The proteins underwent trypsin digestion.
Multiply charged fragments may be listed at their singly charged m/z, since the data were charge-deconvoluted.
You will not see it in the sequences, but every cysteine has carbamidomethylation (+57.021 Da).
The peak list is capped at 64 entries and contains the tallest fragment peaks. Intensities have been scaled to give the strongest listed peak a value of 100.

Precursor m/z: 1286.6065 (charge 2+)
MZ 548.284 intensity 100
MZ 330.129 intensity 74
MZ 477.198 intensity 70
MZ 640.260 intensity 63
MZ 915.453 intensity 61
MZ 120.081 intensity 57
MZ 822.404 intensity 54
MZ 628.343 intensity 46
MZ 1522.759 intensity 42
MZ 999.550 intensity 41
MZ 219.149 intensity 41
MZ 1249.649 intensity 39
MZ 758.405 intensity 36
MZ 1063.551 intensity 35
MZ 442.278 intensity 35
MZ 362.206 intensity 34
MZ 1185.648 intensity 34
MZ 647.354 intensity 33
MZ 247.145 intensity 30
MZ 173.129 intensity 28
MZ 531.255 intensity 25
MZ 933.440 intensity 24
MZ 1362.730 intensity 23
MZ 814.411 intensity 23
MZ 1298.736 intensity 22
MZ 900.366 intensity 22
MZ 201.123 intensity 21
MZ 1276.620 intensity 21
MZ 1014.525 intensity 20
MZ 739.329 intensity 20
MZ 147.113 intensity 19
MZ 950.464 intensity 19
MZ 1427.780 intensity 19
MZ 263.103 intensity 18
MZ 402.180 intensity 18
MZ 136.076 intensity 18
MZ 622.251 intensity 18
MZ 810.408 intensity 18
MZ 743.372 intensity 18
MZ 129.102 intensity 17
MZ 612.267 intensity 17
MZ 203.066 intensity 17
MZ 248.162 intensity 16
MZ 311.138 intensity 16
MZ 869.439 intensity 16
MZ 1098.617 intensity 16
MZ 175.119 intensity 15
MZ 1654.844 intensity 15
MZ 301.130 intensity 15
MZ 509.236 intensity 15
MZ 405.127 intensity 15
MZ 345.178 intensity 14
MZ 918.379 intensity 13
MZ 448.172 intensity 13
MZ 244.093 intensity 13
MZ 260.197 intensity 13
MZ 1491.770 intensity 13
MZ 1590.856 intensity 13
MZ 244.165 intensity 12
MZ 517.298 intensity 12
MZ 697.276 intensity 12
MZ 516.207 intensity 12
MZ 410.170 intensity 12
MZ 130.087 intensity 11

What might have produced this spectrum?
#1 SLSDSDQNAYELSVLQGTM(ox)EQIK (prob. 99%)

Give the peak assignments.
mz,ion
147.113,y1
260.197,y2
517.298,y4
822.404,y7
950.464,y8
1063.551,y9
1249.649,y11
1362.730,y12
1491.770,y13
1654.844,y14
201.123,b2
918.379,b9
129.102,y1-H2O
130.087,y1-NH3
758.405,y7-CH4SO
933.440,y8-NH3
999.550,y9-CH4SO
1098.617,y10-CH4SO
1185.648,y11-CH4SO
1298.736,y12-CH4SO
1427.780,y13-CH4SO
900.366,b9-H2O
173.129,a2
405.127,internal-SDSD
136.076,Y immonium

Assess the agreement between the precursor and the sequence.
Error in ppm: -1.0 (calculated m/z 1286.6078).

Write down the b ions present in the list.
b2 and b9.

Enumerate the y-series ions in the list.
y1, y2, y4, y7, y8, y9, y11, y12, y13 and y14.

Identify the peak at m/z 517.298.
m/z 517.298: y4, the last 4 residues (EQIK), charge 1+.